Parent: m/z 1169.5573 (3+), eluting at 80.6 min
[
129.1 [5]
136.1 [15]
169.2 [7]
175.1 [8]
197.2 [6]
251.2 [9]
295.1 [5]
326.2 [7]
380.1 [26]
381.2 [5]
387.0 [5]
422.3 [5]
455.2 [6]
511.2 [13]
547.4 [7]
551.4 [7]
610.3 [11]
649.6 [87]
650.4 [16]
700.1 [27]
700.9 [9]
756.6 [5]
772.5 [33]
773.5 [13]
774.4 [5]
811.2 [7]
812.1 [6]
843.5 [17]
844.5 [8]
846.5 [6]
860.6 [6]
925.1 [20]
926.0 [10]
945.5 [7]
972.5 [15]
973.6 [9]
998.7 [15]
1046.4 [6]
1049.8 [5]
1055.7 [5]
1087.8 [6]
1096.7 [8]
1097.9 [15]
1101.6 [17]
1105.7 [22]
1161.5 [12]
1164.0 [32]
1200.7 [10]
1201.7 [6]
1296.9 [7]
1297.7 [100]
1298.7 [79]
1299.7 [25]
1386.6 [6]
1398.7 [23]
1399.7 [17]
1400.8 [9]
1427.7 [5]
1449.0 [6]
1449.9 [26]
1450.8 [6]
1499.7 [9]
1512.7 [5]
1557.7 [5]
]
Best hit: TDYMVGSYGPRAEEYEFLTPVEEAPKGMLAR
Match probability: 99%
Elemental formula: C156H236N38O50S2; Theoretical neutral mass: 3505.6534 Da; Precursor mass error: -0.9 ppm; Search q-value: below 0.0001; Source protein: Rho GDP-dissociation inhibitor 1 (ARHGDIA, P52565); Residues: 142-172; Taxon: Homo sapiens; Order not fixed by the main ion series: T1-D2, G6-E13, E14-Y15, P25-K26, G27-A30
Fragment assignments:
mz,ion
136.1,Y immonium
175.1,y(1)
380.1,b(3)
381.2,b(3) isotope
387.0,y(7) 2+
422.3,y(8) 2+
511.2,b(4)
547.4,y(5)
551.4,y(10) 2+
610.3,b(5)
649.6,y(12) 2+
700.1,y(13) 2+
756.6,y(14) 2+
772.5,y(7)
773.5,y(7) isotope
843.5,y(8)
844.5,y(8) isotope
860.6,b(15) 2+
925.1,b(16) 2+
972.5,y(9)
973.6,y(9) isotope
998.7,b(17) 2+
1097.9,y(29) 3+
1101.6,y(10)
1105.7,b(19) 2+
1200.7,y(11)
1201.7,y(11) isotope
1297.7,y(12)
1398.7,y(13)
1399.7,y(13) isotope
1427.7,b(13)

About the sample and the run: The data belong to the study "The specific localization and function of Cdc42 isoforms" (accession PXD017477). The sample originates from Homo sapiens. The enzyme used for digestion was trypsin. Fragmentation: HCD; instrument: Orbitrap Fusion. Expect fragment mass errors of up to 0.5 m/z.